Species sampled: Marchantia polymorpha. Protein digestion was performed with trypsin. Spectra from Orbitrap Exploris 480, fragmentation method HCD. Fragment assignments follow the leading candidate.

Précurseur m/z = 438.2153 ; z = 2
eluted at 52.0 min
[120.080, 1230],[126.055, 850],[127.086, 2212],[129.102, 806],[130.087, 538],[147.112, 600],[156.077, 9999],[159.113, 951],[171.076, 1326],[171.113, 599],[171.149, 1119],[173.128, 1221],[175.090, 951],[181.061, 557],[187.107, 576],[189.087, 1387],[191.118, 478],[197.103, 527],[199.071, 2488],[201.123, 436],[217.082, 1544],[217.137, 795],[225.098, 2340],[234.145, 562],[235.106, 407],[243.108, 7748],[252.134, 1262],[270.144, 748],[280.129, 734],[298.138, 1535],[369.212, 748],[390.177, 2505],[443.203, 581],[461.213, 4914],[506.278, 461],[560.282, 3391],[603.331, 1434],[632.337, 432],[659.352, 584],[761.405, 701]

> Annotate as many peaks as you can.
156.077: y_1; 243.108: y_2; 390.177: y_3; 461.213: y_4; 560.282: y_5; 659.352: y_6; 217.082: b_2; 225.098: y_2-H2O; 443.203: y_4-H2O; 199.071: b_2-H2O; 298.138: b_3-H2O; 189.087: a_2; 159.113: SV-CO internal; 171.113: VA internal; 187.107: SV internal; 235.106: FS internal; 120.080: F immonium

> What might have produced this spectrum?
ESVVAFSH
ID confidence: 0.99

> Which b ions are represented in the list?
b2.